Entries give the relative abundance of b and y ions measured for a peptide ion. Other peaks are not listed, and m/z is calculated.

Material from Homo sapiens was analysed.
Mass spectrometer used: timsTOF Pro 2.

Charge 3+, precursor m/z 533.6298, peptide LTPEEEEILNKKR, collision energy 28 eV
[1287.690:409] = y10
[1158.648:295] = y9
[1029.605:307] = y8
[900.562:375] = y7
[771.520:239] = y6
[743.399:523] = y12^2
[692.875:273] = y11^2
[658.436:125] = y5
[644.349:784] = y10^2
[579.828:534] = y9^2
[545.352:1000] = y4
[515.306:545] = y8^2
[450.785:398] = y7^2
[431.309:500] = y3
[386.264:489] = y6^2
[215.139:273] = b2

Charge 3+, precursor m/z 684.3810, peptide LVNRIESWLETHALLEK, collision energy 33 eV
[1240.668:210] = b10
[998.542:470] = b8
[953.015:160] = b16^2
[919.992:120] = y15^2
[831.952:350] = b14^2
[812.462:540] = b7
[811.467:100] = y7
[725.430:490] = b6
[710.420:750] = y6
[573.361:280] = y5
[527.301:400] = y9^2
[502.324:100] = y4
[499.775:1000] = b8^2
[406.735:100] = b7^2

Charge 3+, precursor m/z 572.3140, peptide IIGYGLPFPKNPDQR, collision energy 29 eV
[1268.675:175] = y11
[1098.569:857] = y9
[854.448:175] = y7
[757.395:714] = y6
[744.883:365] = y13^2
[716.373:920] = y12^2
[634.841:1000] = y11^2
[629.300:937] = y5
[617.366:175] = b6
[606.330:333] = y10^2
[549.788:460] = y9^2
[515.257:556] = y4
[501.262:524] = y8^2
[427.728:857] = y7^2
[303.178:587] = y2
[284.197:190] = b3

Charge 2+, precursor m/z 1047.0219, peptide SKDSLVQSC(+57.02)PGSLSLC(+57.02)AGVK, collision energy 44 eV
[1463.698:441] = y14
[1335.640:424] = y13
[1248.608:390] = y12
[1088.577:169] = y11
[1005.467:678] = b9
[630.346:508] = b6
[418.193:186] = b4
[374.240:1000] = y4
[331.161:813] = b3
[303.203:373] = y3

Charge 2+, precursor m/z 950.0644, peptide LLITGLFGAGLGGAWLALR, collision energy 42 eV
[1458.822:182] = y15
[843.484:836] = y8
[758.481:600] = b7
[498.329:218] = b5
[340.259:1000] = b3

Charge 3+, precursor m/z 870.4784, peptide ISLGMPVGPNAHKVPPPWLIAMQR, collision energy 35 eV
[1401.767:236] = b14
[1307.729:189] = y11
[1208.661:162] = y10
[1205.156:257] = y22^2
[1148.614:250] = y21^2
[1120.103:311] = y20^2
[1111.608:250] = y9
[1054.583:487] = y19^2
[1037.545:68] = b11
[1014.555:635] = y8
[956.522:257] = y17^2
[798.440:162] = b16^2
[755.412:162] = b8
[749.914:182] = b15^2
[731.423:88] = y6
[718.416:149] = y12^2
[701.387:203] = b14^2
[698.391:182] = b7
[654.368:155] = y11^2
[618.339:142] = y5
[604.834:1000] = y10^2
[587.805:182] = b12^2
[556.308:155] = y9^2
[505.255:338] = y4
[502.269:378] = b5
[459.255:311] = y7^2
[371.229:284] = b4
[314.207:176] = b3

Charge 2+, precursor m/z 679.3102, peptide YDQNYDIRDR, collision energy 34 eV
[1183.501:547] = b9
[1068.474:293] = b8
[684.262:493] = b5
[559.331:1000] = y4
[521.199:680] = b4
[407.156:813] = b3
[279.098:867] = b2

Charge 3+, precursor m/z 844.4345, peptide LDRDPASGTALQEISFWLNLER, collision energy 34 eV
[1554.776:151] = b15
[1434.738:116] = y11
[1354.660:337] = b13
[1306.679:116] = y10
[1225.617:256] = b12
[1177.636:488] = y9
[1114.571:116] = b20^2
[1097.559:430] = b11
[1064.552:663] = y8
[1016.529:244] = y18^2
[984.474:570] = b10
[977.520:674] = y7
[944.465:116] = b17^2
[851.426:709] = b16^2
[830.452:663] = y6
[777.892:802] = b15^2
[755.368:116] = b7
[734.376:267] = b14^2
[717.872:791] = y11^2
[677.833:965] = b13^2
[668.336:488] = b6
[644.373:802] = y5
[613.312:628] = b12^2
[589.322:302] = y9^2
[549.283:314] = b11^2
[532.780:477] = y8^2
[531.289:1000] = y4
[500.246:233] = b4
[492.741:965] = b10^2
[489.264:663] = y7^2
[457.222:314] = b9^2
[417.246:267] = y3
[415.730:500] = y6^2
[385.219:151] = b3
[304.162:604] = y2

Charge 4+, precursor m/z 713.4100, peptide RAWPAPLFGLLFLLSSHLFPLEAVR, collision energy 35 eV
[1481.848:194] = y13
[1369.778:85] = b12
[1368.763:217] = y12
[1255.679:85] = y11
[1170.678:271] = y21^2
[1168.647:295] = y10
[1135.159:78] = y20^2
[1109.625:644] = b10
[1086.633:364] = y19^2
[1081.615:209] = y9
[1030.091:217] = y18^2
[1010.580:78] = b18^2
[996.541:310] = b9
[956.556:194] = y17^2
[944.556:442] = y8
[939.520:419] = b8
[871.504:78] = y15^2
[831.472:372] = y7
[814.962:209] = y14^2
[792.452:326] = b7
[741.935:194] = b13^2
[741.427:209] = y13^2
[685.393:78] = b12^2
[684.885:357] = y12^2
[684.404:542] = y6
[628.343:264] = y11^2
[611.858:542] = b11^2
[587.351:349] = y5
[584.827:233] = y10^2
[582.315:1000] = b5
[555.316:155] = b10^2
[541.311:233] = y9^2
[498.774:217] = b9^2
[474.267:93] = y4
[470.264:604] = b8^2
[414.225:186] = b3
[396.729:217] = b7^2
[340.187:550] = b6^2
[291.661:830] = b5^2
[274.187:295] = y2

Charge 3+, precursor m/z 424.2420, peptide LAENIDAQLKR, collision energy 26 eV
[1086.590:230] = y9
[968.505:317] = b9
[957.548:669] = y8
[843.505:338] = y7
[730.421:1000] = y6
[656.325:216] = b6
[615.394:885] = y5
[579.317:324] = y10^2
[544.357:144] = y4
[543.799:381] = y9^2
[479.277:417] = y8^2
[428.214:482] = b4
[422.256:396] = y7^2
[416.298:734] = y3
[365.714:331] = y6^2
[314.171:496] = b3
[308.200:360] = y5^2
[303.214:317] = y2
[272.682:360] = y4^2